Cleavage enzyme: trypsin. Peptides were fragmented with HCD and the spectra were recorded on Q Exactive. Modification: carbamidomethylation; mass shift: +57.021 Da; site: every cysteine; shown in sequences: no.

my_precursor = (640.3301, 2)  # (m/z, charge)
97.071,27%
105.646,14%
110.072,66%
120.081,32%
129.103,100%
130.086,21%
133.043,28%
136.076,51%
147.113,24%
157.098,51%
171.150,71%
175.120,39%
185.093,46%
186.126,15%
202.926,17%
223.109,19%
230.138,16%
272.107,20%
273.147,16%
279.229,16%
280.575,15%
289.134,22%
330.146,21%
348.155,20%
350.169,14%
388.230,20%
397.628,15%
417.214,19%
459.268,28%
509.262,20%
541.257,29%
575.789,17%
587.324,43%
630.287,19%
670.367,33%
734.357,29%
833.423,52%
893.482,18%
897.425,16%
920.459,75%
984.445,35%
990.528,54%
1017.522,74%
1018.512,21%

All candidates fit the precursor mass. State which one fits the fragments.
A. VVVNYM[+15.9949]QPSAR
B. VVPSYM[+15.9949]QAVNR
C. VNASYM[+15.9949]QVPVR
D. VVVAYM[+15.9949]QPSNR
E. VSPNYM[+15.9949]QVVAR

Select B (VVPSYM[+15.9949]QAVNR). In terms of matched b and y ions, the counts are 2 for A, 8 for B, 1 for C, 2 for D and 1 for E.

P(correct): 99%
Peak annotations: y8-CH4SO (920.459), a2 (171.150), y7-CH4SO (833.423), imm(Y) (136.076), y5 (587.324), y1 (175.120), y8 (984.445), y6-CH4SO (670.367), y9++ (541.257), y6 (734.357), y4 (459.268), internal PSY-H2O (330.146), internal PSY (348.155), y9-CH4SO++ (509.262), y3 (388.230), y7 (897.425)